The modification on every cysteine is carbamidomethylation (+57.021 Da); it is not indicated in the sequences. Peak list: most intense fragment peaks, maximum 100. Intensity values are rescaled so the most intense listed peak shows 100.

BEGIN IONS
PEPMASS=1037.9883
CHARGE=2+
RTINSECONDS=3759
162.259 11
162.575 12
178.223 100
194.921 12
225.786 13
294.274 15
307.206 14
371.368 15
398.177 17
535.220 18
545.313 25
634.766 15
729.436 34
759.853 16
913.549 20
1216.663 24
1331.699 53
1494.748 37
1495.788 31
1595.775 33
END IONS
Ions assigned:
  545.313 y3
  729.436 y5
  913.549 y7
  1216.663 y10
  1331.699 y11
  1494.748 y12
  1595.775 y13
Interpretation: SDGGYTYDTSDLAAIK[GG]QR
Confidence in the match: 0.90
Theoretical neutral mass: 2073.9603 Da
Explained intensity: 44%
Bond coverage: 7 of 17
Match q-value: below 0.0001
From protein: Arginine--tRNA ligase, cytoplasmic (RARS1, P54136)
Residues: 378-395
Taxon: Homo sapiens
Neutral mass: 2073.962 Da
Order not fixed by the main ion series: S1-Y5, T9-D11, L12-A13, A14-I15, K16-R18

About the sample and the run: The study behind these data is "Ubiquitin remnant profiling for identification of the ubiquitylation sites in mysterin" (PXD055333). The biological material was derived from Homo sapiens. Experimental condition: strain: HEK293T; material: cells; genotype: mysterin RING finger mutant (H4014N) overexpression; extract: K-ε-GG ubiquitin remnant peptide enrichment. Protease used: trypsin. Setup: Orbitrap Fusion Lumos, HCD.